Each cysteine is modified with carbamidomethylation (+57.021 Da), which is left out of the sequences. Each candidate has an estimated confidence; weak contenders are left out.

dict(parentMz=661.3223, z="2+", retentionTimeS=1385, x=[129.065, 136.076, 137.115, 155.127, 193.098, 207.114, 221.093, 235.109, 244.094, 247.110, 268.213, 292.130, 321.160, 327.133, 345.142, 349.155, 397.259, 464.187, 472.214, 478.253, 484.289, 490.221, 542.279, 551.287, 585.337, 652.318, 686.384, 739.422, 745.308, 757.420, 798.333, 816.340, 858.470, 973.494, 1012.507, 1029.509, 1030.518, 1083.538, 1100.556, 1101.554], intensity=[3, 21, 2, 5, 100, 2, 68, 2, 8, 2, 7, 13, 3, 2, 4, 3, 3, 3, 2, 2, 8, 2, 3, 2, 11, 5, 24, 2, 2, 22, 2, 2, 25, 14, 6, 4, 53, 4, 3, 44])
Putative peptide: GYAGDTATTSEIK(+8)
Assignment confidence: 99%
Formula: C49[13C]6H88N12[15N]2O23 | Calculated mass: 1320.6289 Da | Mass error: +0.9 ppm | Bonds covered: 11 of 12 | From protein: Osmotically-inducible protein Y (osmY, P0AFH8) | Protein's organism: Escherichia coli | Measured neutral mass: 1320.630 Da
Annotation: 155.127 [y1], 268.213 [y2], 397.259 [y3], 484.289 [y4], 585.337 [y5], 686.384 [y6], 757.420 [y7], 858.470 [y8], 973.494 [y9], 1030.518 [y10], 1101.554 [y11], 551.287 [y11++], 221.093 [b2], 292.130 [b3], 349.155 [b4], 137.115 [y1-H2O], 478.253 [y9-H2O++], 1012.507 [y10-H2O], 1083.538 [y11-H2O], 542.279 [y11-H2O++], 193.098 [a2], 321.160 [a4], 652.318 [p-H2O++], 129.065 [internal AG], 207.114 [internal YA-CO], 235.109 [internal YA], 244.094 [internal AGD], 345.142 [internal AGDT], 136.076 [immonium Y]

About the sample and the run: The sample derives from Escherichia coli. The enzyme used for digestion was trypsin. MS/MS on LTQ Orbitrap Elite, fragmentation by HCD.